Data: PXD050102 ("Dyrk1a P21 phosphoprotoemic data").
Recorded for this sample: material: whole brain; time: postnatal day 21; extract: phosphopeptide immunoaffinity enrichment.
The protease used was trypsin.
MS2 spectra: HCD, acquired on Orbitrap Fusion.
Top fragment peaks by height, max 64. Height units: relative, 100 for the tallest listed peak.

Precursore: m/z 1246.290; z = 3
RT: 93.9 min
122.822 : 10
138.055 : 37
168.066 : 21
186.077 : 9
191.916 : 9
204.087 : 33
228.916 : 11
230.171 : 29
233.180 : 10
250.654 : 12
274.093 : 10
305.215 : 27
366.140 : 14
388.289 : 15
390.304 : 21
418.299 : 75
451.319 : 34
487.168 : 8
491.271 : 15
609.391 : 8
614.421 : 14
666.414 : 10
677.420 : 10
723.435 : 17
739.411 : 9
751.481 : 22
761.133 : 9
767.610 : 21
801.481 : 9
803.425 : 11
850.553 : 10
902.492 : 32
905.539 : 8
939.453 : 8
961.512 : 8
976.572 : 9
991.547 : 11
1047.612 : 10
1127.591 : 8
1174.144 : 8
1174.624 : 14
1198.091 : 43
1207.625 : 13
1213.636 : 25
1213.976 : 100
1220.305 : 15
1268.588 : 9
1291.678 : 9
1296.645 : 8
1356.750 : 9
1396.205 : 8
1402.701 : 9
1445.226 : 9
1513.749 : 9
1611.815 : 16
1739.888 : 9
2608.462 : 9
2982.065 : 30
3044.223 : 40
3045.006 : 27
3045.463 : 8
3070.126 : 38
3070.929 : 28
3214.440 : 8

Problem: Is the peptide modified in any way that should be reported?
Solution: Reportable modification: yes; a TMTpro tag on the N-terminus, a TMTpro tag on K14, phosphorylation on S20 and a TMTpro tag on K25.

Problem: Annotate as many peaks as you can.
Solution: 305.215 = intact tag, 390.304 = a1, 418.299 = b1, 451.319 = y1, 614.421 = b3, 666.414 = y3, 723.435 = y4, 751.481 = b4, 850.553 = b5, 905.539 = y6-H3PO4, 976.572 = y7-H3PO4, 1047.612 = y8-H3PO4, 1127.591 = y8-H2O, 1174.624 = b15 2+, 1213.636 = precursor-H3PO4 3+, 1213.976 = precursor-H3PO4 3+ isotope, 1291.678 = y10-H3PO4, 1296.645 = b17 2+, 1356.750 = b9

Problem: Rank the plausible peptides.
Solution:
* [+304.2071]-LPVHVYEVDEEADK[+304.2071]DEDAAS[+79.9663]LGSQK[+304.2071], confident

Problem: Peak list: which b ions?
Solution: b1, b3, b4, b5, b9, b15 and b17.

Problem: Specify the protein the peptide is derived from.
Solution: Dedicator of cytokinesis protein 9 (Dock9, Q8BIK4), residues 159 to 183.